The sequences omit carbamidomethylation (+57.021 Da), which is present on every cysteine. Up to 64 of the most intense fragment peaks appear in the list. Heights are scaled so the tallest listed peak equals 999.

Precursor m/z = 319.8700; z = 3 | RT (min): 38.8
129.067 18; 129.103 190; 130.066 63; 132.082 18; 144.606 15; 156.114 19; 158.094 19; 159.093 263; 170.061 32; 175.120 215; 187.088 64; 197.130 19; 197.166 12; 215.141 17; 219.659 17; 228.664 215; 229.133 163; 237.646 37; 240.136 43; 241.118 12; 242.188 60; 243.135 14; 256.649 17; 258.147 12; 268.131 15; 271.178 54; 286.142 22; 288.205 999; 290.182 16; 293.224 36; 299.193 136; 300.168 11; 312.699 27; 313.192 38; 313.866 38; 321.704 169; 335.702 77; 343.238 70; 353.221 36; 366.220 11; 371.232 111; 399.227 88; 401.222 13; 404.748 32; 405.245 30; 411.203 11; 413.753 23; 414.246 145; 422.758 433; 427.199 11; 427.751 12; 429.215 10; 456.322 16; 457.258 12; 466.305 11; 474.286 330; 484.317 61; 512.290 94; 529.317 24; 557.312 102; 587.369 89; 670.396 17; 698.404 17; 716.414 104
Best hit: LKELWLR 99%
Mods: none
Chemical formula: C46H76N12O10
Precursor mass error: +7.7 ppm
Intensity explained: 71%
Bonds covered: 6 of 6
Source protein: Leucine-rich repeat-containing protein 4C (LRRC4C, Q9HCJ2)
Taxon: Homo sapiens
Measured neutral mass: 956.588 Da
Residues whose order the peaks leave open: none
Ion assignments:
* 175.120 = y1
* 288.205 = y2
* 144.606 = y2++
* 474.286 = y3
* 237.646 = y3++
* 587.369 = y4
* 716.414 = y5
* 422.758 = y6++
* 242.188 = b2
* 371.232 = b3
* 484.317 = b4
* 670.396 = b5
* 335.702 = b5++
* 158.094 = y1-NH3
* 271.178 = y2-NH3
* 457.258 = y3-NH3
* 229.133 = y3-NH3++
* 698.404 = y5-H2O
* 413.753 = y6-H2O++
* 414.246 = y6-NH3++
* 353.221 = b3-H2O
* 466.305 = b4-H2O
* 343.238 = a3
* 456.322 = a4
* 313.866 = precursor-H2O+++
* 215.141 = EL-CO internal
* 240.136 = KE-H2O internal
* 243.135 = EL internal
* 258.147 = KE internal
* 411.203 = ELW-H2O internal
* 429.215 = ELW internal
* 557.312 = KELW internal
* 159.093 = immonium W

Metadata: The sample was taken from Homo sapiens. Digestion of the proteins employed trypsin. Dissociation method: HCD.